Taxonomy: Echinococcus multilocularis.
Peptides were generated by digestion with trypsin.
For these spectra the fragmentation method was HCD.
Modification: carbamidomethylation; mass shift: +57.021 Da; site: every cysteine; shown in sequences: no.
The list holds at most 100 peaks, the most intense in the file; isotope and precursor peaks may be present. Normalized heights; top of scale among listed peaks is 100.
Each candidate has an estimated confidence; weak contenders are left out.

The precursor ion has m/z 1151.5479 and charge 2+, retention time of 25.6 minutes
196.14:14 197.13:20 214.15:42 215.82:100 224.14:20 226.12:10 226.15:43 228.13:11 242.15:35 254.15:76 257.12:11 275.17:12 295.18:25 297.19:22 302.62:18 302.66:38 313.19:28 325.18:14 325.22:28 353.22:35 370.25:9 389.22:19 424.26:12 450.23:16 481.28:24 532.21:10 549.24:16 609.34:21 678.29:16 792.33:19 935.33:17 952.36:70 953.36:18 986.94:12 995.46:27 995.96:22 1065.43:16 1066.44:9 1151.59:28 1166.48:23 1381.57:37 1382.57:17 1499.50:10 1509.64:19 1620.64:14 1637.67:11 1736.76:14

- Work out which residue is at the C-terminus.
  Lysine, K.

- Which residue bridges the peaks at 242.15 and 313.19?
  Gap: 71.04 | Match: alanine (A) | Residue mass: 71.04

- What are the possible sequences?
  1. QIAPGVVQQSQTICNECNGAK, 99%

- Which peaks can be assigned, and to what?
  254.15 [int(PGV)] | 952.36 [y(8)+] | 214.15 [a(2)+] | 1381.57 [y(12)+] | 242.15 [b(2)+] | 353.22 [int(PGVV)] | 313.19 [b(3)+] | 995.46 [y(18)++] | 295.18 [b(3)-H2O+] | 481.28 [int(PGVVQ)] | 1166.48 [y(10)+] | 995.96 [y(18)++ isotope] | 609.34 [int(PGVVQQ)] | 224.14 [b(2)-H2O+] | 389.22 [y(4)+] | 792.33 [y(7)+] | 1509.64 [y(13)+] | 953.36 [y(8)+ isotope] | 935.33 [y(8)-NH3+] | 1382.57 [y(12)+ isotope] | 1065.43 [y(9)+] | 450.23 [b(5)-NH3+] | 549.24 [y(5)+] | 678.29 [y(6)+] | 1736.76 [y(15)+] | 325.18 [int(APGV)] | 1620.64 [y(14)-NH3+] | 275.17 [y(3)+] | 986.94 [y(18)-NH3++] | 1637.67 [y(14)+] | 257.12 [int(QQ)] | 228.13 [int(VQ)] | 226.12 [int(APG)] | 532.21 [y(5)-NH3+]

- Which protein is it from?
  DnaJ subfamily A (EmuJ_000101800, A0A087VYQ3), residues 166 to 186.

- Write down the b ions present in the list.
  b2 and b3.

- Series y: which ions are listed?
  y3, y4, y5, y6, y7, y8, y9, y10, y12, y13, y14, y15 and y18.

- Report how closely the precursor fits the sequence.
  Using the theoretical m/z of 1151.5494, one obtains an error of -1.3 ppm.